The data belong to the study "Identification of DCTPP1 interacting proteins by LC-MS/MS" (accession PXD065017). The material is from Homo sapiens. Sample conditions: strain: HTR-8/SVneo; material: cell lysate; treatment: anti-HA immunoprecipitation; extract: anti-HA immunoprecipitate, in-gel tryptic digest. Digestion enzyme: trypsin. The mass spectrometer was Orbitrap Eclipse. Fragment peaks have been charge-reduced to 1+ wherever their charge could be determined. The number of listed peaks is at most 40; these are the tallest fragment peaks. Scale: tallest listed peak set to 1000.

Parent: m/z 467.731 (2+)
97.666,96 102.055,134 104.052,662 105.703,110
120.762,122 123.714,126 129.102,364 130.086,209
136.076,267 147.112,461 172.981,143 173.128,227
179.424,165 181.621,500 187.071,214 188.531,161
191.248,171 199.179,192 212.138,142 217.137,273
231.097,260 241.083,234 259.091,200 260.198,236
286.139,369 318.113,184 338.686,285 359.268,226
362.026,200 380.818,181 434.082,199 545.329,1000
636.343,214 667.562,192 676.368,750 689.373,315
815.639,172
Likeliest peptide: EEMGEVIK
Probability correct: 80%
Alternative assignments: EEMGEVLK (prob. 20%)
The I/L forms fit the peaks equally well.
Peak annotations for the leading candidate: 102.06 = a1, 104.05 = imm M, 129.10 = y1-H2O, 130.09 = y1-NH3, 147.11 = y1, 187.07 = internal GE, 231.10 = a2, 241.08 = b2-H2O, 259.09 = b2, 260.20 = y2, 286.14 = internal GEV, 318.11 = internal EMG, 338.69 = y6²⁺, 359.27 = y3, 545.33 = y5, 676.37 = y6